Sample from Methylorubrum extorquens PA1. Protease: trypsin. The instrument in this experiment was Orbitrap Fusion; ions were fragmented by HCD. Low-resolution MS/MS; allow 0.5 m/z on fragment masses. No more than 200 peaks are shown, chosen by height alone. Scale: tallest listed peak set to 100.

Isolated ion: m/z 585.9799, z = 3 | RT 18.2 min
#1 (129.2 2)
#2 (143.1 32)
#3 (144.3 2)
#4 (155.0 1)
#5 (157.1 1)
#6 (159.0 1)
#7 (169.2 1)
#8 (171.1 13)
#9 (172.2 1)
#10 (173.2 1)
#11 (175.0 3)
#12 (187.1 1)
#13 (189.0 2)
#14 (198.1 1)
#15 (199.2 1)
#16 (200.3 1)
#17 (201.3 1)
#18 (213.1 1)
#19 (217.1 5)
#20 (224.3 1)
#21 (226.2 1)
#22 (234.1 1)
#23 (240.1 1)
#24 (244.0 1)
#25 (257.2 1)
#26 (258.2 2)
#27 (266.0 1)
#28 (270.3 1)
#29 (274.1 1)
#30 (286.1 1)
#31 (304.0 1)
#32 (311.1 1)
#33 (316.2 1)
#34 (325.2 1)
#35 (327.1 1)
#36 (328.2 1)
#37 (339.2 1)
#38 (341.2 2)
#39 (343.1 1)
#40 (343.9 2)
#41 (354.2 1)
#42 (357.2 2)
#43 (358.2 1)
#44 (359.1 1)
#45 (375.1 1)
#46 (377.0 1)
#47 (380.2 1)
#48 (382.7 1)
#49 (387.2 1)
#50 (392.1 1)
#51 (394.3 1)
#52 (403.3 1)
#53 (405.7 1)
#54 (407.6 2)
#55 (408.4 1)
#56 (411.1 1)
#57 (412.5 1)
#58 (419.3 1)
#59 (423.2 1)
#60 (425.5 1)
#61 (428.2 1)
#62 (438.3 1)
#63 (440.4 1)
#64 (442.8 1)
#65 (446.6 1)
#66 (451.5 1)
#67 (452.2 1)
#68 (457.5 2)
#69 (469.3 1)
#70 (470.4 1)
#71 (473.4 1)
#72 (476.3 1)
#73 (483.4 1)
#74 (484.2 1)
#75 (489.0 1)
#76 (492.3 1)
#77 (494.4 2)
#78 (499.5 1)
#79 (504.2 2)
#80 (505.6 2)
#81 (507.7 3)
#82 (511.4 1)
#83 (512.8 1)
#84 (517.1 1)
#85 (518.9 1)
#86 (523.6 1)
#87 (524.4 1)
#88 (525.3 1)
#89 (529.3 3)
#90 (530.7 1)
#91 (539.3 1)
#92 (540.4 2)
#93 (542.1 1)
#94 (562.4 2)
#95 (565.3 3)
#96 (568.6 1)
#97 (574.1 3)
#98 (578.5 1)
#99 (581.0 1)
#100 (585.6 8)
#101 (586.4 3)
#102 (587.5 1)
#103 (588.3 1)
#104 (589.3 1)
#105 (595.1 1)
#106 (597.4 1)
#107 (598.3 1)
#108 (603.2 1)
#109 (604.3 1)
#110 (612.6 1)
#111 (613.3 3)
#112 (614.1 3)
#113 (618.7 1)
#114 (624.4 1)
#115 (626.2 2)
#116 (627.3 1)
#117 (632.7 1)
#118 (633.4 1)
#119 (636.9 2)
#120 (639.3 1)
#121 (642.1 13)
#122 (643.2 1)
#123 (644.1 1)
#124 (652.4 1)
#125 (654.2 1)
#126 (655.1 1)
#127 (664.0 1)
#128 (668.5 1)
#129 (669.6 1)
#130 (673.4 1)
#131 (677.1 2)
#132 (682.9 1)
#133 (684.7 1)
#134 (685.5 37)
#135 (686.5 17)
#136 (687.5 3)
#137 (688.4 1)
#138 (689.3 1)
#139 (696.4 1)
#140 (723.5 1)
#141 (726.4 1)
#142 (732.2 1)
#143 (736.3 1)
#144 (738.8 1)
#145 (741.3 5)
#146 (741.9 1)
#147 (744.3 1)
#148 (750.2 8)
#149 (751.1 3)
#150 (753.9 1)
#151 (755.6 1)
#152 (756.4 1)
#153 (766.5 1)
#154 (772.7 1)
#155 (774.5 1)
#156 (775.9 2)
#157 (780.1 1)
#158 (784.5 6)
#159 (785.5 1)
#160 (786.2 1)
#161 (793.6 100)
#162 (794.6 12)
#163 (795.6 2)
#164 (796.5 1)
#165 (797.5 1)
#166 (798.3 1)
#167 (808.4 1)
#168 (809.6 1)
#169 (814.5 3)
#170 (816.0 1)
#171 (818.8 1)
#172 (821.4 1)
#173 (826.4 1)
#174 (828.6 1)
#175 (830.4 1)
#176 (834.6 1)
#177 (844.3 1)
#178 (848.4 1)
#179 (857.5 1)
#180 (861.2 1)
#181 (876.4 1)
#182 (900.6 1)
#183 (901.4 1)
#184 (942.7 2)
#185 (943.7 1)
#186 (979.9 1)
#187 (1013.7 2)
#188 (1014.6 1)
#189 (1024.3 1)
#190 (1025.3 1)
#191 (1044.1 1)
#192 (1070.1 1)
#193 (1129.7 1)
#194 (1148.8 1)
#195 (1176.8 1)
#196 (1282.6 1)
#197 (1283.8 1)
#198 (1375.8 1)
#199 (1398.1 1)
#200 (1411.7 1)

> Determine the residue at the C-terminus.
Arginine [R].

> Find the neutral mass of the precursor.
1754.918 Da = 3 × (m/z − 1.00728).

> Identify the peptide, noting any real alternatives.
AVSESGPDAKKPTALER [confident]

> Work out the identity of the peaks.
143.1 -> a2, 171.1 -> b2, 175.0 -> y1, 258.2 -> b3, 457.5 -> y13+++, 507.7 -> y9++, 562.4 -> y16+++, 565.3 -> y10++, 613.3 -> y11++, 642.1 -> y12++, 685.5 -> y13++, 750.2 -> y14++, 784.5 -> y15-H2O++, 793.6 -> y15++

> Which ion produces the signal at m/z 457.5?
m/z 457.5 corresponds to y13+++, i.e. the last 13 residues (SGPDAKKPTALER), charge 3+.

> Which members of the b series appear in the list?
b2 and b3.